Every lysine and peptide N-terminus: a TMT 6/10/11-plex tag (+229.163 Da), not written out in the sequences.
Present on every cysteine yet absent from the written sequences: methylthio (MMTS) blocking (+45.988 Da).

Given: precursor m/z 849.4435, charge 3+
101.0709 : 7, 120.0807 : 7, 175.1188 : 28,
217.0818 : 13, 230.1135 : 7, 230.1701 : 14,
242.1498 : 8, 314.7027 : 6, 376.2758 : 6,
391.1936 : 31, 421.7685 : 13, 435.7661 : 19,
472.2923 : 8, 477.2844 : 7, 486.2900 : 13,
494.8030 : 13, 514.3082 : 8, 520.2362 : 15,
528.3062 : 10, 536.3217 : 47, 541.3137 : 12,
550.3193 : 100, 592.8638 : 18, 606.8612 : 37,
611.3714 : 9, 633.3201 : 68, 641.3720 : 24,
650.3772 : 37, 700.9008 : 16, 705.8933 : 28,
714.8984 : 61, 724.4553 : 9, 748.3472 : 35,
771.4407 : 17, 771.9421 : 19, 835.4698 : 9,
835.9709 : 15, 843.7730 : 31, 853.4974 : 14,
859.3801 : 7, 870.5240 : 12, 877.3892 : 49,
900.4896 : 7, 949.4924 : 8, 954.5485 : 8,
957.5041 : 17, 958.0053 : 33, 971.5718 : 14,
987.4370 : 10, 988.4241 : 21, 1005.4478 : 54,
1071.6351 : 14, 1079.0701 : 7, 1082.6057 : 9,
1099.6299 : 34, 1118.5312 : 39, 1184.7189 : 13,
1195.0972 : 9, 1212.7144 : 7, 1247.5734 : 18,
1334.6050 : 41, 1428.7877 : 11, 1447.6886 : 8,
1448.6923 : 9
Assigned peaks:
  175.1188 y1
  391.1936 y3
  520.2362 y4
  633.3201 y5
  748.3472 y6
  877.3892 y7
  1005.4478 y8
  1118.5312 y9
  1247.5734 y10
  1334.6050 y11
  1447.6886 y12
  314.7027 b3++
  870.5240 b5
  435.7661 b5++
  971.5718 b6
  486.2900 b6++
  1099.6299 b7
  550.3193 b7++
  1212.7144 b8
  606.8612 b8++
  650.3772 b9++
  1428.7877 b10
  714.8984 b10++
  771.4407 b11++
  835.4698 b12++
  957.5041 b14++
  859.3801 y7-H2O
  987.4370 y8-H2O
  988.4241 y8-NH3
  611.3714 b3-NH3
  724.4553 b4-NH3
  853.4974 b5-NH3
  954.5485 b6-NH3
  477.2844 b6-H2O++
  1082.6057 b7-NH3
  541.3137 b7-H2O++
  641.3720 b9-H2O++
  705.8933 b10-H2O++
  1071.6351 a7
  1184.7189 a8
  843.7730 prec-NH3+++
  217.0818 SE internal
  230.1135 TQ internal
  242.1498 QI internal
  101.0709 Q immonium
  230.1701 whole tag
  771.9421 b11++ isotope
  835.9709 b12++ isotope
  958.0053 b14++ isotope
  1448.6923 y12 isotope
Putative IDs: {"IRELETQISELQEDLESER": "very high"}
Molecular formula: C104[13C]4H181N28[15N]O41; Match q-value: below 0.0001; Protein: Myosin-9 (Myh9, Q8VDD5); Location: 1106-1124; Observed mass: 2545.309 Da

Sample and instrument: The sample material stems from Mus musculus. Sample details: strain: C57BL/6J; material: quadriceps muscle; extract: TiO2 phosphopeptide enrichment (acetyl-lysine flow-through); sex: male; mixed groups: young, aged, aged + Corylin, pooled reference. Proteins were digested with trypsin. Acquisition instrument: Orbitrap Fusion Lumos.